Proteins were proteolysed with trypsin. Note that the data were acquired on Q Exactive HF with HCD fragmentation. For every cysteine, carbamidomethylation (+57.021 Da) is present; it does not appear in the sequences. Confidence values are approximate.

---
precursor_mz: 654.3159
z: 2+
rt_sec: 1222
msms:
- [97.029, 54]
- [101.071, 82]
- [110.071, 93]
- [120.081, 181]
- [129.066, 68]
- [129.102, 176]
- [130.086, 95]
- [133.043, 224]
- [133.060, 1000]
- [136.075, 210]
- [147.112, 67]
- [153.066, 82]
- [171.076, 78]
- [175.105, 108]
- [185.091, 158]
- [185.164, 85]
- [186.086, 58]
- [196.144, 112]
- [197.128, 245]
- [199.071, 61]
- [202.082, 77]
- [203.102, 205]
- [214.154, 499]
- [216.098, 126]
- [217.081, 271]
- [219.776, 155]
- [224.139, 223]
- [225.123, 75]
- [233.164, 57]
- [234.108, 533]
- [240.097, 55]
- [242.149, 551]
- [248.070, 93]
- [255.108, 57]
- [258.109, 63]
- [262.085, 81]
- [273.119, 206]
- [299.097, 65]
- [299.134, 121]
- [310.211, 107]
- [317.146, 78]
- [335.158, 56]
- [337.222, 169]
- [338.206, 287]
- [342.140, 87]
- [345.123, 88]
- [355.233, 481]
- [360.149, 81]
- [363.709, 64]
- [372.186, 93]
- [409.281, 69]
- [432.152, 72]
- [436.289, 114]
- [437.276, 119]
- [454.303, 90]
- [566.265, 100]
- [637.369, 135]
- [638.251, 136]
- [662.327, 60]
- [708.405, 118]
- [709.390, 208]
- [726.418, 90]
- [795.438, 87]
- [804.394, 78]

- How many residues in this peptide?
  Length: 12 residues.

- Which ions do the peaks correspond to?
  133.060 (y1 +N), 234.108 (y2 +T), 335.158 (y3 +T), 242.149 (b2 +QL), 355.233 (b3 +I), 454.303 (b4 +V), 726.418 (b7 +SNA), 216.098 (y2-H2O), 217.081 (y2-NH3), 317.146 (y3-H2O), 224.139 (b2-H2O), 225.123 (b2-NH3), 337.222 (b3-H2O), 338.206 (b3-NH3), 436.289 (b4-H2O), 437.276 (b4-NH3), 637.369 (b6-H2O), 708.405 (b7-H2O), 709.390 (b7-NH3), 795.438 (b8-H2O), 101.071 (a1), 214.154 (a2), 185.091 (internal-TT-H2O), 186.086 (internal-NA), 202.082 (internal-SN), 203.102 (internal-TT), 248.070 (internal-SC), 255.108 (internal-SNA-H2O), 262.085 (internal-CT), 273.119 (internal-SNA), 360.149 (internal-SNAS), 372.186 (internal-VSNA), 133.043 (imm. C(cam))

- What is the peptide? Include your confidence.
  1. QLIVSNASCTTN, confident

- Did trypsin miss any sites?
  Zero missed sites.

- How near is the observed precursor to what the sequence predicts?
  A theoretical m/z of 654.3166 puts the error at -1.1 ppm.